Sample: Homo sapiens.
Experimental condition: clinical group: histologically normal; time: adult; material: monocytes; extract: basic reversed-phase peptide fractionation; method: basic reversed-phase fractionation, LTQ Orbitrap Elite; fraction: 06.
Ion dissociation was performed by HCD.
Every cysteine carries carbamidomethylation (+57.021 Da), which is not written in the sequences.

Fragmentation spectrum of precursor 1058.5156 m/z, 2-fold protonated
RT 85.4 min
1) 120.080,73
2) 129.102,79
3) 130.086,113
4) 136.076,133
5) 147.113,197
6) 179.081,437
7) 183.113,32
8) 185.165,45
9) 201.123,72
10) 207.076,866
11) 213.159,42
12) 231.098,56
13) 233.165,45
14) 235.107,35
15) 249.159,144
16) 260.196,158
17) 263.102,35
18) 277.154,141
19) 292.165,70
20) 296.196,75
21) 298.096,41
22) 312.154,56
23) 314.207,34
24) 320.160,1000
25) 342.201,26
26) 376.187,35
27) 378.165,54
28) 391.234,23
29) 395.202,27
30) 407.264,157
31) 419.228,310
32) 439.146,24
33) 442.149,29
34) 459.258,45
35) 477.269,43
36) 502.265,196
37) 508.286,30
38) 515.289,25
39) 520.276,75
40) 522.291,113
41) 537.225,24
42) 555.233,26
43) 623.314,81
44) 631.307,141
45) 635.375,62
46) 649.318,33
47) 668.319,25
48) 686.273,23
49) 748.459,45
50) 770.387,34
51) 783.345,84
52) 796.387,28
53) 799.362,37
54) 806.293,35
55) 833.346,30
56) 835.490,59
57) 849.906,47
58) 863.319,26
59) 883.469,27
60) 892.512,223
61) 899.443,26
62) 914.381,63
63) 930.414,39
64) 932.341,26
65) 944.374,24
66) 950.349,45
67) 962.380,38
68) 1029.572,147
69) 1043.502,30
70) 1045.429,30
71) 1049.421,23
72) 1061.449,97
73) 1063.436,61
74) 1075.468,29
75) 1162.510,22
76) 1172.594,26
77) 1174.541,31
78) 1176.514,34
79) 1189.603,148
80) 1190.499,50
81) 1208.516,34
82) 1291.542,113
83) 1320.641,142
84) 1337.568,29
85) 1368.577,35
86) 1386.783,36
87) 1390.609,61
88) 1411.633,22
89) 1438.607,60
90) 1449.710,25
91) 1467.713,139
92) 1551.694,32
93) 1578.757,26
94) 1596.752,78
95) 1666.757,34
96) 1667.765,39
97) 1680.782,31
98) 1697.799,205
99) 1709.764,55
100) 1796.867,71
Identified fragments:
- b2, 320.160
- b1, 207.076
- a1, 179.081
- b3, 419.228
- y8, 892.512
- y14, 1697.799
- y1, 147.113
- b4-H2O, 502.265
- y2, 260.196
- y3, 407.264
- y10, 1189.603
- y9, 1029.572
- y11, 1320.641
- b5-H2O, 631.307
- y12, 1467.713
- imm. Y, 136.076
- y4, 522.291
- y1-NH3, 130.086
- y1-H2O, 129.102
- y13, 1596.752
- internal IVT-H2O, 296.196
- b4, 520.276
- imm. F, 120.080
- internal VT, 201.123
- y15, 1796.867
- a2, 292.165
- y5, 635.375
- y7, 835.490
- internal TE, 231.098
- b14, 1709.764
- internal TEF, 378.165
- y6, 748.459
- internal IV-CO, 185.165
- internal IV, 213.159
- internal CH, 298.096
- internal LDF, 376.187
- internal DF, 263.102
- b11, 1368.577
- internal DF-CO, 235.107
- internal IVT, 314.207
- b5, 649.318
- internal VT-H2O, 183.113
- y14-NH3, 1680.782
- internal CHGS, 442.149
- b6, 796.387
- internal HGSL, 395.202
- internal LLD, 342.201
- y12-H2O, 1449.710
- y9^2, 515.289
- internal FMC, 439.146
- a3, 391.234
Possible peptides:
1) [Carbamyl]-YIVTEFMCHGSLLDFLK (99%)
PTMs: carbamylation on the N-terminus
Error: -0.1 ppm
Share of listed intensity explained: 74%
Bonds covered: 16 of 16
Protein: Tyrosine-protein kinase Fgr (FGR, P09769)
Location: 331-347
Protein's organism: Homo sapiens
Observed mass: 2115.017 Da